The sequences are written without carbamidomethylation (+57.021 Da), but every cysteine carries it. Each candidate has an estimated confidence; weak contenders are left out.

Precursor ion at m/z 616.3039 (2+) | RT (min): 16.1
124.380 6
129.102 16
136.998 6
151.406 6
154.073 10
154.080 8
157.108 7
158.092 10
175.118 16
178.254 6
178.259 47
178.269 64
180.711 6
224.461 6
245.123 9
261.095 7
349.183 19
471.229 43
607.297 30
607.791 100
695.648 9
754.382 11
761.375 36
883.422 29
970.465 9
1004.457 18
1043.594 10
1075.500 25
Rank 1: RAGGEPSVESSR (99%)
Modified residues: none; Theoretical neutral mass: 1230.5953 Da; Precursor mass error: -1.6 ppm; Bonds covered: 7 of 11
Ions assigned:
157.108 → y1-18
158.092 → y1-17
175.118 → y1
245.123 → y2-17
349.183 → y3
471.229 → b5
607.297 → prec-18^2
607.791 → prec-17^2
754.382 → b8
761.375 → y7
883.422 → b9
970.465 → b10
1004.457 → y10
1075.500 → y11

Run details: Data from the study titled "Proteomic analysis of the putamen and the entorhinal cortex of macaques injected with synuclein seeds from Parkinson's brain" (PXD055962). Sample details: organism: Papio (baboon). Proteins were digested with trypsin. The instrument in this experiment was Orbitrap Fusion Lumos; ions were fragmented by HCD.